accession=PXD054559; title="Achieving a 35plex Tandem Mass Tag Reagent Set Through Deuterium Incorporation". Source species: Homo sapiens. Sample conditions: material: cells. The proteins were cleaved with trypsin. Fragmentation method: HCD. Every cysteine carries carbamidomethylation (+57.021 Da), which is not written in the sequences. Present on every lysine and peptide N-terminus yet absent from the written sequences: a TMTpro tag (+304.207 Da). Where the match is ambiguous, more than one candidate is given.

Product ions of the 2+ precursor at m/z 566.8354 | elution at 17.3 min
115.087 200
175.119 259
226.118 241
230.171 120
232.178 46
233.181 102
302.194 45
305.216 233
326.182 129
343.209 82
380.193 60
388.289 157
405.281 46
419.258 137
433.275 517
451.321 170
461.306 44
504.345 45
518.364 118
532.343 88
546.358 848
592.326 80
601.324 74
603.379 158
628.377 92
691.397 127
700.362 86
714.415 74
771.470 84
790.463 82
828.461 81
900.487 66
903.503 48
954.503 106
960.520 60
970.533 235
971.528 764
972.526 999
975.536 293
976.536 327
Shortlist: {"AESVVPAR": "90%"}
Calculated mass: 1131.6573 Da | Mass error: -0.9 ppm | Explained intensity: 14% | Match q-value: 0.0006 | From protein: Diphosphomevalonate decarboxylase (MVD, P53602) | Position in protein: 229-236 | Organism: Homo sapiens | Neutral mass: 1131.656 Da
Marked peaks: y1 (175.119); whole tag (305.216); y3-NH3 (326.182); y3 (343.209); b3 (592.326); y6 (628.377); b4 (691.397); b5 (790.463)